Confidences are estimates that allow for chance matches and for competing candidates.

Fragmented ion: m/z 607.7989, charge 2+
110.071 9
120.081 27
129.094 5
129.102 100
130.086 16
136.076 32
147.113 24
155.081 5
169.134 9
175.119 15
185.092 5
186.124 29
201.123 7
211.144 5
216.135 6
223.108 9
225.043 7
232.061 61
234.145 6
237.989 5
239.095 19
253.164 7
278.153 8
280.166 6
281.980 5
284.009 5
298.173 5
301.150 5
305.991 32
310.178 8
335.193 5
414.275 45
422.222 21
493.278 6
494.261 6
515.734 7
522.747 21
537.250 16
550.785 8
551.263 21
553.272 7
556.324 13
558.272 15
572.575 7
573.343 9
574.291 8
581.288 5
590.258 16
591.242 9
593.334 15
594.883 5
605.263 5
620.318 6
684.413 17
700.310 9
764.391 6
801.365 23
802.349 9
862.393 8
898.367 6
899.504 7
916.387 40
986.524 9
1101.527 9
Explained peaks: y1 +K (147.113), y2 +S (234.145), y3 +T (335.193), y4 +S (422.222), y5 +D (537.250), y6 +Y (700.310), y7 +T (801.365), y8 +D (916.387), y9++ +K (522.747), y10++ +G (551.263), y1-H2O (129.102), y1-NH3 (130.086), y2-H2O (216.135), y8-H2O (898.367), b8-H2O (862.393), internal GKD (301.150), imm. Y (136.076)
Potential peptides:
#1 IGKDTYDSTSK 99%
Mods: none | Mass error: +0.5 ppm | Share of listed intensity explained: 40% | Measured neutral mass: 1213.583 Da

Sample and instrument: The sample is from Homo sapiens. Spectra were acquired by HCD fragmentation.